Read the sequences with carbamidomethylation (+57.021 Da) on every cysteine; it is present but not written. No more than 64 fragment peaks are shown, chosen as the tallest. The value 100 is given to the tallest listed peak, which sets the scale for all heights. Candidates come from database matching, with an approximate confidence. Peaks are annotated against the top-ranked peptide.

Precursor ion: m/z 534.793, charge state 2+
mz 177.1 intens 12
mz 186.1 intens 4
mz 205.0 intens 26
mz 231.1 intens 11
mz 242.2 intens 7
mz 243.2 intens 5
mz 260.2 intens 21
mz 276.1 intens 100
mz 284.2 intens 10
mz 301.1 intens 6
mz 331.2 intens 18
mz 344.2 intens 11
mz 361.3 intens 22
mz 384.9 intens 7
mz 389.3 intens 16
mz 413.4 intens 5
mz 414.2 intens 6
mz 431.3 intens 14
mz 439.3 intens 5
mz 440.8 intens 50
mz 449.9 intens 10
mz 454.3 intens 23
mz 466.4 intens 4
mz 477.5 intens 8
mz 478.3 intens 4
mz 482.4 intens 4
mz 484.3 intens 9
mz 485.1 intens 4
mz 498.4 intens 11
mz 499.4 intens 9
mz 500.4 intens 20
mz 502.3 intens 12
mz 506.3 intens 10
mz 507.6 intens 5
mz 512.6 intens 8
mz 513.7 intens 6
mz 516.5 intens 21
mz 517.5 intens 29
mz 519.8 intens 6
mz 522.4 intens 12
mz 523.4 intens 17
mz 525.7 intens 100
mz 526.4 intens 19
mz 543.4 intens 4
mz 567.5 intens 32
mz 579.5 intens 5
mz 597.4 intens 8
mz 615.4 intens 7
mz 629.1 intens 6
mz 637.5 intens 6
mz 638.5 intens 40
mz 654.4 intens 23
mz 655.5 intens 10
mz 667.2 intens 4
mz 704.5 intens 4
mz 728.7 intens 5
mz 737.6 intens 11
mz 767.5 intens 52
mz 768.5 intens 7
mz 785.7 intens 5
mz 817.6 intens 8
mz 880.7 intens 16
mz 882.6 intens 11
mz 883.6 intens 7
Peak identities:
m/z 284.2: b3-18 or y5^2+
m/z 413.4: b4-18
m/z 431.3: b4
m/z 440.8: y8^2+
m/z 454.3: y4
m/z 484.3: b5-18
m/z 485.1: b5-18 iso1
m/z 502.3: b5
m/z 525.7: precursor-18^2+
m/z 567.5: y5
m/z 597.4: b6-18
m/z 615.4: b6
m/z 638.5: y6
m/z 767.5: y7
m/z 768.5: y7 iso1
m/z 880.7: y8
ID: STIEAINNAK(+8)
Assignment confidence: high
Not ruled out: nothing close
Modifications: a heavy SILAC label on K10
Chemical formula: C38[13C]6H77N11[15N]2O17
Calculated monoisotopic mass: 1067.5702 Da
Bond coverage: 5 of 9
From protein: Isoprenyl transferase (uppS, P60476)
Protein's organism: Staphylococcus aureus
Measured neutral mass: 1067.571 Da
Residues whose order the peaks leave open: S1-T2, N7-K10

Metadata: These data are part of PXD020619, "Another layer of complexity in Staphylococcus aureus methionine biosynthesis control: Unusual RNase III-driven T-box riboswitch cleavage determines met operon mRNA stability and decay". This sample is of Staphylococcus aureus subsp. aureus str. Newman origin. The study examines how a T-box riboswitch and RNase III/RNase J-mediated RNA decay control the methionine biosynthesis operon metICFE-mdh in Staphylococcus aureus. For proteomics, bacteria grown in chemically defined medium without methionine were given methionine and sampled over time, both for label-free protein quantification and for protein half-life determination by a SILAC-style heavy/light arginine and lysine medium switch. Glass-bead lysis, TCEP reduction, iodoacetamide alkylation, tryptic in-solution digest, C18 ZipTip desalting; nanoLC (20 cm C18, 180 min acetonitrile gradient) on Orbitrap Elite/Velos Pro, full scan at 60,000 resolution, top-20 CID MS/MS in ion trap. Peptides were generated by digestion with trypsin. Fragmentation was done with CID. Fragment m/z values are accurate only to about 0.5.